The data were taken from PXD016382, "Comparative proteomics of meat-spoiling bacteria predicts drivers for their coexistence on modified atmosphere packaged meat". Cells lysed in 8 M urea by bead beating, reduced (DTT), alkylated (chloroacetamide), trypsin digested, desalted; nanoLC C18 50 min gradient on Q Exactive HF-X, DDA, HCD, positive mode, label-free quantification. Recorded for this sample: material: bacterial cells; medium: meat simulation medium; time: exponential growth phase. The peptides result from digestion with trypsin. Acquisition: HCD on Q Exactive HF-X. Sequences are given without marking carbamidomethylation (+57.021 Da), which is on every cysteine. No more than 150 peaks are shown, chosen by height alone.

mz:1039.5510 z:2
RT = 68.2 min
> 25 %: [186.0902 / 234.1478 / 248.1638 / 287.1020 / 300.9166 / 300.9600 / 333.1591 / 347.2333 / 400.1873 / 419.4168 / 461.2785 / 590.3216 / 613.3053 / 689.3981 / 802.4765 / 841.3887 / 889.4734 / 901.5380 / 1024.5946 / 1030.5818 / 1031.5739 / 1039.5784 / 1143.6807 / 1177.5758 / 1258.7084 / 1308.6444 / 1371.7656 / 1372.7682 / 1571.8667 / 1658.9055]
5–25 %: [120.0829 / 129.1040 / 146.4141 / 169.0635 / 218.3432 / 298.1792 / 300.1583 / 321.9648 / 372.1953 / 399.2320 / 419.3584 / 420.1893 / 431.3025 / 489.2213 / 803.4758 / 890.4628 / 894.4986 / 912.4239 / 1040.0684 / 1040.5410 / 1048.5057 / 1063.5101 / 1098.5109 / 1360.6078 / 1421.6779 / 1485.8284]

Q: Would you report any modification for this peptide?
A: No.

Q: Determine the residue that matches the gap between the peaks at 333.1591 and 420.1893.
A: Spacing 87.0302 -> serine (S), residue mass 87.0320.

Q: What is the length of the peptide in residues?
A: It has 19 residues.

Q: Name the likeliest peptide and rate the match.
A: ANFSSSLNNIEVIVENISK
Certainty: 99%
Alternatives: none found

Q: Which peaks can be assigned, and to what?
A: 1030.5818 = y9, 590.3216 = y5, 186.0902 = b2, 802.4765 = y7, 689.3981 = y6, 1371.7656 = y12, 461.2785 = y4, 333.1591 = b3, 1372.7682 = y12 13C, 234.1478 = y2, 1177.5758 = b11, 1658.9055 = y15, 1571.8667 = y14, 1143.6807 = y10, 901.5380 = y8, 347.2333 = y3, 120.0829 = Imm-F, 1048.5057 = b10, 803.4758 = y7 13C, 489.2213 = b5-H2O, 129.1040 = y1-H2O, 420.1893 = b4, 169.0635 = b2-NH3

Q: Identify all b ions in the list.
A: b2, b3, b4, b10 and b11.

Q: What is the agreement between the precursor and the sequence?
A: From the calculated m/z, 1039.5419, an error of +8.8 ppm follows.

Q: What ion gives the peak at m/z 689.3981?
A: mz=689.3981; ion=y6; description=the last 6 residues (VENISK), charge 1+